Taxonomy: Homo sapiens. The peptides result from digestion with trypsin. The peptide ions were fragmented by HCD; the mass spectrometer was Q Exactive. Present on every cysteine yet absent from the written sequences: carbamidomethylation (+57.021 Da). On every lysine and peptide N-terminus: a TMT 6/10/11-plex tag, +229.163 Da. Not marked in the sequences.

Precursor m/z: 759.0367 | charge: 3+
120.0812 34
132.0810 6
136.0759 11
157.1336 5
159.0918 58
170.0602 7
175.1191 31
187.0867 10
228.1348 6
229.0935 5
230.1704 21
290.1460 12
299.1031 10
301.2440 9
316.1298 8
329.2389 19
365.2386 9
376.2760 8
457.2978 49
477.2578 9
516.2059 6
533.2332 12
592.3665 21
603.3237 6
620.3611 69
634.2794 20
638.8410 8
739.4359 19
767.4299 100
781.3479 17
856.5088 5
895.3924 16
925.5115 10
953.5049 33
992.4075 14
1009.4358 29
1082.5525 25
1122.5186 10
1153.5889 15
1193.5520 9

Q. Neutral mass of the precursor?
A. 2274.088 Da [(m/z − 1.00728) × 3].

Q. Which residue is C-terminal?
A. Residue: arginine (R).

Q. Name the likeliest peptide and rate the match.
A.
* VQYFWEALNNFTNEDR [high, 99%]

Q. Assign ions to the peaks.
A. 767.4299 b4; 620.3611 b3; 159.0918 imm W; 457.2978 b2; 120.0812 imm F; 953.5049 b5; 175.1191 y1; 1009.4358 y8; 1082.5525 b6; 230.1704 whole tag; 592.3665 a3; 634.2794 y5; 329.2389 b1; 739.4359 a4; 781.3479 y6; 895.3924 y7; 1153.5889 b7; 992.4075 y8-NH3; 290.1460 y2; 533.2332 y4; 136.0759 imm Y; 1122.5186 y9; 925.5115 a5; 301.2440 a1; 1193.5520 y10; 316.1298 WE internal; 516.2059 y4-NH3; 228.1348 LN internal; 229.0935 NN internal